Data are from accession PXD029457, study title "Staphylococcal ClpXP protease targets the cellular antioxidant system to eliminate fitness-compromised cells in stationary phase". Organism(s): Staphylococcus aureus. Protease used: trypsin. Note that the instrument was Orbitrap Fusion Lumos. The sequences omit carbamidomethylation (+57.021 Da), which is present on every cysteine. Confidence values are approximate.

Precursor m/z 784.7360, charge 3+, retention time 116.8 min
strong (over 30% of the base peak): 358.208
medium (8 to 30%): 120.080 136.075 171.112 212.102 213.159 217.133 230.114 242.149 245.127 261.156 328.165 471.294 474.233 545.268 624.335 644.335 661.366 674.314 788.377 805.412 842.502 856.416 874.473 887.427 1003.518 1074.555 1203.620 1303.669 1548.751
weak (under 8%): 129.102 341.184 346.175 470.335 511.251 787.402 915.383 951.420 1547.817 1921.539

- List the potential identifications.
  VAAADTIYPFTQAENVW(+3.99)LPNK
ID confidence: 90%

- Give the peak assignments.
  - y2, 261.156
- y3, 358.208
- y4, 471.294
- y5, 661.366
- y7, 874.473
- y8, 1003.518
- y9, 1074.555
- y11, 1303.669
- b2, 171.112
- b3, 242.149
- b8, 805.412
- y1-H2O, 129.102
- y3-NH3, 341.184
- y5-NH3, 644.335
- b6-H2O, 511.251
- b7-H2O, 624.335
- b8-H2O, 787.402
- internal PN, 212.102
- internal PF-CO, 217.133
- internal TQ, 230.114
- internal PF, 245.127
- internal PFT-H2O, 328.165
- internal PFT, 346.175
- internal PFTQ, 474.233
- internal PFTQA, 545.268
- internal PFTQAE, 674.314
- F immonium, 120.080
- Y immonium, 136.075

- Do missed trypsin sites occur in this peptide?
  No, none.

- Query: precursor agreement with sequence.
  m/z (calc) = 784.7339; error = +2.7 ppm.

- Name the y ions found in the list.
  y2, y3, y4, y5, y7, y8, y9 and y11.